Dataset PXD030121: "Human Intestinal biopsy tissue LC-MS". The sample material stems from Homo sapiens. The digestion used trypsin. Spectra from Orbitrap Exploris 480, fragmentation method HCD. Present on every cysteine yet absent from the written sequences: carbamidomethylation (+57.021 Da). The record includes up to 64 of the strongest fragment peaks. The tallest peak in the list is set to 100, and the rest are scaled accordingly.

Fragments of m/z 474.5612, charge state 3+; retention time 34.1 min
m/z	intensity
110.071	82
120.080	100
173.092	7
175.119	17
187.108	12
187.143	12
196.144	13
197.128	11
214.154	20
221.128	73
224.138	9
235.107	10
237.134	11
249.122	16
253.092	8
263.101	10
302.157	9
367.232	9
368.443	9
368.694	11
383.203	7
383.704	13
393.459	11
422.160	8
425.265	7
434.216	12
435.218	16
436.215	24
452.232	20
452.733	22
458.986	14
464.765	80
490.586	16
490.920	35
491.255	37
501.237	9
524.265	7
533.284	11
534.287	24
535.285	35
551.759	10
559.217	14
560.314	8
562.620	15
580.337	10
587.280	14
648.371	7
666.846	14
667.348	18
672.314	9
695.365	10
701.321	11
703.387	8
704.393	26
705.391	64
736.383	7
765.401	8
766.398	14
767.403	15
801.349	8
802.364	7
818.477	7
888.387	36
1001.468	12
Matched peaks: {"y5": 672.314, "y6 +E": 801.349, "y7 +S": 888.387, "y8 +L": 1001.468, "y8^2+": 501.237, "y9^2+ +T": 551.759, "y10^2+ +A": 587.280, "b2 +TF": 249.122, "b5 +ATL": 534.287, "a2": 221.128, "Imm-H": 110.071, "Imm-F": 120.080}
Rank 1: TFATLSELHCDK
Conf.: good, 90%
PTMs: only the fixed ones | Molecular formula: C61H96N16O21S | Error: -2.7 ppm | Matched intensity: 32% | Bond coverage: 6 of 11 | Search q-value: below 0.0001 | Source protein: Hemoglobin subunit beta (HBB, P68871) | Location: 85-96 | Protein's organism: Homo sapiens | Specificity: one end was not made by the enzyme | Residues whose order the peaks leave open: T1-F2, L8-K12